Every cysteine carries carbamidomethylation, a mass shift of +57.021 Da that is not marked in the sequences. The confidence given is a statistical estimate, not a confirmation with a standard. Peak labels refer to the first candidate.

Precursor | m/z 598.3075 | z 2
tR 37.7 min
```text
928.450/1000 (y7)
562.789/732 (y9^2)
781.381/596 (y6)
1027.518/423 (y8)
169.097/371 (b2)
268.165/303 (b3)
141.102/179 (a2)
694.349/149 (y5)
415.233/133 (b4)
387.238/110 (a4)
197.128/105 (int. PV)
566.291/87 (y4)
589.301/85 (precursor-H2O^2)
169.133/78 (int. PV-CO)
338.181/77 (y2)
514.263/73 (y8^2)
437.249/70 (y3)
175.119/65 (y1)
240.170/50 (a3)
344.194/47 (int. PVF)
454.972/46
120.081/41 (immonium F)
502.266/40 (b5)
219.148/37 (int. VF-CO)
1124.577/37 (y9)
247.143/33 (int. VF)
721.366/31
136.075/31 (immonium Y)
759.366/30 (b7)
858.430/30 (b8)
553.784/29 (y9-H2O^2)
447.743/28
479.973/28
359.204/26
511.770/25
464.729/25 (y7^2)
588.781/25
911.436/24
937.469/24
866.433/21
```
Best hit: APVFSQEVYR, 99%
Modified residues: none
Formula: C55H82N14O16
Theoretical neutral mass: 1194.6033 Da
Bond coverage: 9 of 9
Source protein: Protocadherin gamma-B1 (PCDHGB1, Q9Y5G3)
Protein positions: 236-245
Residues the ladder does not order: none

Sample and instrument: Sample origin: Homo sapiens. For these spectra the fragmentation method was HCD.